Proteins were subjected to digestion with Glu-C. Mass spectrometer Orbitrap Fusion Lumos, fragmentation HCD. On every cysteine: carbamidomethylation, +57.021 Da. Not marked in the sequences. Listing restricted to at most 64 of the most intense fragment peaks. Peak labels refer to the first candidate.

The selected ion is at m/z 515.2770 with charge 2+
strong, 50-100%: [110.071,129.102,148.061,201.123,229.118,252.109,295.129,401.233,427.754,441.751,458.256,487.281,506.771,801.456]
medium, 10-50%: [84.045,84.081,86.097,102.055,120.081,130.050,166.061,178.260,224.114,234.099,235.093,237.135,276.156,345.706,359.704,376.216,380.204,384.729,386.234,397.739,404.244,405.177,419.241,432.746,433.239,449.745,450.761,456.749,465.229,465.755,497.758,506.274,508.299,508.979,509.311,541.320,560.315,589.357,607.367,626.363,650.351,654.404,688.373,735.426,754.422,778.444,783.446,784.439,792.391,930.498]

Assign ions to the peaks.
148.061: y1 +E
295.129: y2 +F
650.351: y5 +KVQ
778.444: y6 +K
458.256: y7++ +H
252.109: b3 +GGH
380.204: b4 +K
508.299: b5 +K
607.367: b6 +V
735.426: b7 +Q
441.751: b8++ +F
130.050: y1-H2O
405.177: y3-H2O
449.745: y7-NH3++
234.099: b3-H2O
589.357: b6-H2O
359.704: b7-NH3++
432.746: b8-H2O++
433.239: b8-NH3++
224.114: a3
506.274: prec-H2O++
84.045: imm(E-H2O)
84.081: imm(K-NH3)
102.055: imm(E)
110.071: imm(H)
120.081: imm(F)

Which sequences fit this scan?
GGHKKVQFE
Conf.: firm

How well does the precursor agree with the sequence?
-0.9 ppm, based on a calculated m/z of 515.2774.

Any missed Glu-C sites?
There are none.

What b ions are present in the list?
b3, b4, b5, b6, b7 and b8.

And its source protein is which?
FERM, ARHGEF and pleckstrin domain-containing protein 1 (FARP1, Q9Y4F1), residues 354 to 362.